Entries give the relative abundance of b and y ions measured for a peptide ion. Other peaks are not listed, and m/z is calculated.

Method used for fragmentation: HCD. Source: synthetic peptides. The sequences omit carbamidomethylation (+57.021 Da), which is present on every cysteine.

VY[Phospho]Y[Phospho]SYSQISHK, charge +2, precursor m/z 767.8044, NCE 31
"147.113","160" (y1)
"284.172","200" (y2)
"343.105","1000" (b2)
"371.204","530" (y3)
"484.288","230" (y4)
"586.135","480" (b3)
"596.755","60" (y9²⁺)
"612.346","180" (y5)
"673.167","180" (b4)
"694.752","40" (b10²⁺)
"699.378","510" (y6)
"718.270","450" (y10²⁺)
"862.442","350" (y7)
"949.474","590" (y8)
"1192.503","580" (y9)
"1435.533","70" (y10)

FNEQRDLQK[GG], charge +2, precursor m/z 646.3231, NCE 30
"261.156","880" (y1)
"262.119","250" (b2)
"389.214","110" (y2)
"391.161","70" (b3)
"395.678","10" (b6²⁺)
"452.220","10" (b7²⁺)
"502.298","50" (y3)
"515.767","80" (y7²⁺)
"516.249","50" (b8²⁺)
"572.789","120" (y8²⁺)
"617.325","30" (y4)
"675.321","70" (b5)
"773.426","140" (y5)
"790.348","270" (b6)
"901.485","200" (y6)
"903.432","350" (b7)
"1030.528","350" (y7)
"1031.490","1000" (b8)
"1144.571","80" (y8)

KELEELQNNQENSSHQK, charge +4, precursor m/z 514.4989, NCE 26
"147.113","60" (y1)
"258.145","70" (b2)
"275.171","60" (y2)
"315.161","50" (b5²⁺)
"350.672","20" (y6²⁺)
"371.229","110" (b3)
"371.703","20" (b6²⁺)
"395.846","40" (y10³⁺)
"412.230","60" (y3)
"415.194","40" (y7²⁺)
"435.732","40" (b7²⁺)
"438.532","50" (y11³⁺)
"476.227","20" (y12³⁺)
"479.223","110" (y8²⁺)
"492.753","20" (b8²⁺)
"499.262","80" (y4)
"500.271","200" (b4)
"536.244","290" (y9²⁺)
"549.775","40" (b9²⁺)
"586.294","80" (y5)
"593.266","930" (y10²⁺)
"594.275","110" (b15³⁺)
"629.314","1000" (b5)
"657.295","400" (y11²⁺)
"700.337","120" (y6)
"713.837","110" (y12²⁺)
"742.398","360" (b6)
"778.863","10" (b13²⁺)
"829.380","90" (y7)
"870.457","60" (b7)
"957.438","50" (y8)